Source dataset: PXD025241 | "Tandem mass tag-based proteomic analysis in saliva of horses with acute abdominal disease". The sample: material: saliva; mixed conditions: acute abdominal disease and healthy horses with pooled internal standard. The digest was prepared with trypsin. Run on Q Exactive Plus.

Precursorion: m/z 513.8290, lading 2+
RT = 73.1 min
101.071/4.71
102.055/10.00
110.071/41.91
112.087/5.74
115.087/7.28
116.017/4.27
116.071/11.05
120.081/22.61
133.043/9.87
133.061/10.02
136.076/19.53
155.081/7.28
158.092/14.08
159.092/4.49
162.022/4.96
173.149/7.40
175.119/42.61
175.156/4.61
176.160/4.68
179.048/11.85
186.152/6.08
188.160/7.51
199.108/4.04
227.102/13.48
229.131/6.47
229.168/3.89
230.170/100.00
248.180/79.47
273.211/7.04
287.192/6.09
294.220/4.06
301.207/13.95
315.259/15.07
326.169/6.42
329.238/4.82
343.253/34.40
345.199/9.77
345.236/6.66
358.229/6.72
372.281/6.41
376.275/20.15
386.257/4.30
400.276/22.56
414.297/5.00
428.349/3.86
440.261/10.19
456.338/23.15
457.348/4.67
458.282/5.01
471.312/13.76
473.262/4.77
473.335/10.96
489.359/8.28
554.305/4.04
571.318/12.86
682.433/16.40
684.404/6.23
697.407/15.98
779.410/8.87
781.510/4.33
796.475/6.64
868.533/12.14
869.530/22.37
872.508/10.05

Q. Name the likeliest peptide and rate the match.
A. [+229.1629]-LIPEVAR (very high, 98%)

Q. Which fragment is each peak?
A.
immonium E	102.055
immonium R-NH3	112.087
y1-NH3	158.092
y1	175.119
y2-NH3	229.131
whole tag	230.170
a1	315.259
int PEV	326.169
b1	343.253
b2	456.338
y5	571.318
b4	682.433
y6	684.404

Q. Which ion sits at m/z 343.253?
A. m/z 343.253 is assigned as b1, that is, the first residue (L), charge 1+.

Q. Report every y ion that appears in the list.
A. y1, y5 and y6.

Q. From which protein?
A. BPI fold containing family B member 2 (BPIFB2, F6UW76), residues 300 to 306.